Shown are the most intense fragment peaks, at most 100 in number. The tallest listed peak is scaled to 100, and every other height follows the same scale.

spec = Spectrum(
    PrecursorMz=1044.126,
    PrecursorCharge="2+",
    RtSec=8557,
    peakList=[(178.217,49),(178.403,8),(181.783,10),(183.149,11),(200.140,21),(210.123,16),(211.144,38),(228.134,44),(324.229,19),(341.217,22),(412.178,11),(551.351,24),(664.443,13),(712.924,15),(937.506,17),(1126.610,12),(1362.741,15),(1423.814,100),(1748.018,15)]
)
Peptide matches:
- QVIPLIPGAGEIIIADNIIK: toss-up, 60%
Peak annotations:
mz,ion
1423.814,y14
228.134,b2
211.144,int(IP)
551.351,b5
341.217,b3
200.140,a2
324.229,int(IPL)
210.123,b2-18
664.443,b6
183.149,int(IP-28)
412.178,int(PGAGE)

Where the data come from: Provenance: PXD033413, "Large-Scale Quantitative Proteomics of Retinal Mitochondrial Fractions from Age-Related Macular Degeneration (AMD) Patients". Sample organism: Homo sapiens. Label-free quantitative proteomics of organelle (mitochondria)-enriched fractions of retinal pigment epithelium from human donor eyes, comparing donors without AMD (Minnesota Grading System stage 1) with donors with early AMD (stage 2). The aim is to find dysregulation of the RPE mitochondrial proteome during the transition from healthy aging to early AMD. Sample details: material: retinal pigment epithelium, organelle-enriched fraction; clinical group: early AMD (Minnesota Grading System stage 2). The protein sample was treated with trypsin for digestion. The instrument was Orbitrap Fusion Lumos.